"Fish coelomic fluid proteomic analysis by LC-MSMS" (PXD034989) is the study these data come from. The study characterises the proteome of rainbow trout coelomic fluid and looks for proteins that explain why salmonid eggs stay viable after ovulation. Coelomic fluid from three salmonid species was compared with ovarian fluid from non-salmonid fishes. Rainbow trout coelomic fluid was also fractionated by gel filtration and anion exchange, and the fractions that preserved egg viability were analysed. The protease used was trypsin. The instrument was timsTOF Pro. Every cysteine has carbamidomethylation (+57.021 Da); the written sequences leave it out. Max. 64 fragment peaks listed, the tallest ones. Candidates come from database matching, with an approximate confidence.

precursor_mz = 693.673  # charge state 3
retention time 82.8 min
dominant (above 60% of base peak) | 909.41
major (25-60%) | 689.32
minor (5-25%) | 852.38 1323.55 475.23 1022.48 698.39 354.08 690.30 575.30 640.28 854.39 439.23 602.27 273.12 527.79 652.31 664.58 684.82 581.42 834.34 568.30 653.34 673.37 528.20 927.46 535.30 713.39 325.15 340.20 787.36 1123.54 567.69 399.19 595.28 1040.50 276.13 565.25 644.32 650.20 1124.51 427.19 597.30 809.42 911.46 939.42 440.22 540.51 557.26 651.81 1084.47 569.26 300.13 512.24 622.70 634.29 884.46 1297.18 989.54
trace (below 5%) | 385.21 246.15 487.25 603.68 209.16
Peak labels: 246.15 -> y2+, 273.12 -> b3+, 439.23 -> b5-H2O+, 440.22 -> b5-NH3+, 475.23 -> y4+, 557.26 -> y5-NH3+, 689.32 -> y6+, 698.39 -> b7+, 809.42 -> b8-H2O+, 852.38 -> y7+, 909.41 -> y8+, 939.42 -> b9-NH3+, 1022.48 -> y9+, 1040.50 -> b10-NH3+, 1123.54 -> y10+
Candidates:
- GNTLAQLEETLGYDVNDAR, very strong
Formula: C87H139N25O34 | Calculated monoisotopic mass: 2077.9916 Da | Intensity explained: 43% | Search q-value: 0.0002 | Residues the ladder does not order: G1-T3, L4-L7, D14-V15, N16-D17, A18-R19